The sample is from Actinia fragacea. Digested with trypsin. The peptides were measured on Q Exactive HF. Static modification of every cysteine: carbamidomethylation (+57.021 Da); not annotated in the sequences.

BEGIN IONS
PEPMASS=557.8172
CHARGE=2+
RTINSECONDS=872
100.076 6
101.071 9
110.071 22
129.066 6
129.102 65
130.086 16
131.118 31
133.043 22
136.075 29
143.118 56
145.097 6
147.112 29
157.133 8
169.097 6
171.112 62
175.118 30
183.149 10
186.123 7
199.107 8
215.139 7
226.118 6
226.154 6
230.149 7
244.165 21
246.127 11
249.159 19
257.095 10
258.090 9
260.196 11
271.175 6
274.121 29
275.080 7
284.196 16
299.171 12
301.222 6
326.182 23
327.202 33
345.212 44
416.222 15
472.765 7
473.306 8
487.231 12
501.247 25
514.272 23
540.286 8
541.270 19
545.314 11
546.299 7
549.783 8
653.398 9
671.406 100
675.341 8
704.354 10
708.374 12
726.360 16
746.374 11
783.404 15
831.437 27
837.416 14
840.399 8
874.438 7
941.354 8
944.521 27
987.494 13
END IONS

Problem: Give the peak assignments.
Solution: 147.11 y1 +K | 345.21 y3 +PT | 473.31 y4 +K | 671.41 y6 +PT | 831.44 y7 +C | 416.22 y7^2 | 944.52 y8 +L | 472.77 y8^2 | 171.11 b2 +AV | 284.20 b3 +L | 129.10 y1-H2O | 130.09 y1-NH3 | 230.15 y2-H2O | 327.20 y3-H2O | 653.40 y6-H2O | 143.12 a2 | 199.11 internal PT | 226.15 internal KP | 246.13 internal LC-CO | 258.09 internal CP | 274.12 internal LC | 487.23 internal CPTK | 133.04 Imm-C(cam)

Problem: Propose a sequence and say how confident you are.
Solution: AVLCPTKPTK
ID confidence: 99%
Other contenders: none

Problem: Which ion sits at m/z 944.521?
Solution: Peak at m/z 944.521, assigned y8: the last 8 residues (LCPTKPTK), charge 1+.

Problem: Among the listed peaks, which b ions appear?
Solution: b2 and b3.

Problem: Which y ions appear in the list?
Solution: y1, y3, y4, y6, y7 and y8.